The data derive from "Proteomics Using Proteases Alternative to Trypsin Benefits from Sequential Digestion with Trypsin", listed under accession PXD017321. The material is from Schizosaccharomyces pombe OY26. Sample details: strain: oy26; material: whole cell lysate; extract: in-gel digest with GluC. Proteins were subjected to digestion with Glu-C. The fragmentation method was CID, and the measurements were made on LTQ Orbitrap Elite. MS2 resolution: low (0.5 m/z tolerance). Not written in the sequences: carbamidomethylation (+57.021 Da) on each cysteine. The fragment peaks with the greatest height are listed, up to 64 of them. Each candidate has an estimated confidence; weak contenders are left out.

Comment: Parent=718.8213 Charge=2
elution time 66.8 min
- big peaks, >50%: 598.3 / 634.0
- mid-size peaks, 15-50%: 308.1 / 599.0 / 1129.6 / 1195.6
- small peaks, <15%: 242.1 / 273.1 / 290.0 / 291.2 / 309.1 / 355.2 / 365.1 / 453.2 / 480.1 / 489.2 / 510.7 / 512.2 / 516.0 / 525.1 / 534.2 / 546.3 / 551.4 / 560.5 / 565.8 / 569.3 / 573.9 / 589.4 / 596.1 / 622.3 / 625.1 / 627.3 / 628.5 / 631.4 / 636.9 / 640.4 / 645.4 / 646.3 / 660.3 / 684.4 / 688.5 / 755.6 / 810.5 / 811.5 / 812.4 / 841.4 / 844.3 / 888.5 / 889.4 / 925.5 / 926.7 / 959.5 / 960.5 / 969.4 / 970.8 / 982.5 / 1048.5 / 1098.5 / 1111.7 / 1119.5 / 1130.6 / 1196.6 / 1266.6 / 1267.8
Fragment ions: y2 = 308.1 | y4 = 512.2 | y5 = 627.3 | y7 = 841.4 | y8 = 969.4 | y9 = 1098.5 | y10 = 1195.6 | y10++ = 598.3 | y11 = 1266.6 | y11++ = 634.0 | b3 = 242.1 | b8 = 810.5 | b9 = 925.5 | b10 = 982.5 | b11 = 1129.6 | y10-H2O++ = 589.4 | b11-H2O = 1111.7 | y5 iso1 = 628.5 | b8 iso1 = 811.5 | b9 iso1 = 926.7 | b11 iso1 = 1130.6 | y10 iso1 = 1196.6 | y11 iso1 = 1267.8
Putative peptide: AVAPEKDVDGFCE
How sure: 99%
Not ruled out: none
Mods: only the fixed ones; Molecular formula: C61H93N15O23S; Theoretical neutral mass: 1435.6289 Da; Error: -0.6 ppm; Backbone bonds with an ion: 9 of 12; Source protein: C-1-tetrahydrofolate synthase, cytoplasmic (SPBC839.16, Q8WZJ7); Residues the ladder does not order: A1-V2, D7-V8, C12-E13